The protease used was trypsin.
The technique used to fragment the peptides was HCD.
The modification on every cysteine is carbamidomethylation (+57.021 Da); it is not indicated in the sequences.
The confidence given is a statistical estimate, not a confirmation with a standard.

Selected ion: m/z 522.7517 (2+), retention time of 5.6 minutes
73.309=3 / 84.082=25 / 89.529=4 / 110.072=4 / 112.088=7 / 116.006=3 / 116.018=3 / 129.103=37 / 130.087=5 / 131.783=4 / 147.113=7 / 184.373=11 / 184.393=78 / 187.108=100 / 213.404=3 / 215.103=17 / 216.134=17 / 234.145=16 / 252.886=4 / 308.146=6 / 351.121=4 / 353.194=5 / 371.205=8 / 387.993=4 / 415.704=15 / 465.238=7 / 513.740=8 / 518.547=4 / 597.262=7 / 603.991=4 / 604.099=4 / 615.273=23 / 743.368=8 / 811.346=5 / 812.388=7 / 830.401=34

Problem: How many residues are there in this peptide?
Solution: Number of residues: 9.

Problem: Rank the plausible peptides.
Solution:
1) DVSKEDHSK [99%]

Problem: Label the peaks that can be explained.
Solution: 84.082 (imm K-NH3) | 110.072 (imm H) | 129.103 (y1-H2O) | 130.087 (y1-NH3) | 147.113 (y1) | 187.108 (a2) | 215.103 (b2) | 216.134 (y2-H2O) | 234.145 (y2) | 353.194 (y3-H2O) | 371.205 (y3) | 415.704 (y7++) | 465.238 (y8++) | 597.262 (y5-H2O) | 615.273 (y5) | 743.368 (y6) | 812.388 (y7-H2O) | 830.401 (y7)